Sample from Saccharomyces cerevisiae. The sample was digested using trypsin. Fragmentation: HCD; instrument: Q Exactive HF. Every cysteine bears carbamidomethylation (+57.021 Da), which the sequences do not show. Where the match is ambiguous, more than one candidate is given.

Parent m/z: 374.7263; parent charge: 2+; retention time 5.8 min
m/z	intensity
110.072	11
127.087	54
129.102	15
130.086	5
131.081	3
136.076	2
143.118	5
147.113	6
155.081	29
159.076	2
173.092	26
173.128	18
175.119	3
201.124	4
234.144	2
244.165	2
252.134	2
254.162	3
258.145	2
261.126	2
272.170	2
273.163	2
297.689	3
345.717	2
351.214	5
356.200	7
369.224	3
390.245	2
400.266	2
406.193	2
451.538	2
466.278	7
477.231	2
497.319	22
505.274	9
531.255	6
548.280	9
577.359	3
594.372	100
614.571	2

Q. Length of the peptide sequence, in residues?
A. 7 amino acid residues.

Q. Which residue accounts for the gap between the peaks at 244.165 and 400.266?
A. A residue mass of 156.101, that of arginine (R), matches the observed gap of 156.101.

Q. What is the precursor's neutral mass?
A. 747.438 Da. Working: subtract the proton mass 1.00728 from the m/z, then multiply by 2.

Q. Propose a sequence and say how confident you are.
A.
1. GPPPRPK | very strong

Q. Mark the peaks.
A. y5 at 594.372 | a2 at 127.087 | b2 at 155.081 | y4 at 497.319 | y1-H2O at 129.102 | y1 at 147.113 | y1-NH3 at 130.086 | PPR internal at 351.214 | y5^2+ at 297.689 | PR internal at 254.162 | y3 at 400.266 | y2 at 244.165 | b3 at 252.134

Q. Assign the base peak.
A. Peak m/z 594.372 -> y5: the last 5 residues (PPRPK), charge 1+.

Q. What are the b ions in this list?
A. b2 and b3.

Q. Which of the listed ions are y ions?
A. y1, y2, y3, y4 and y5.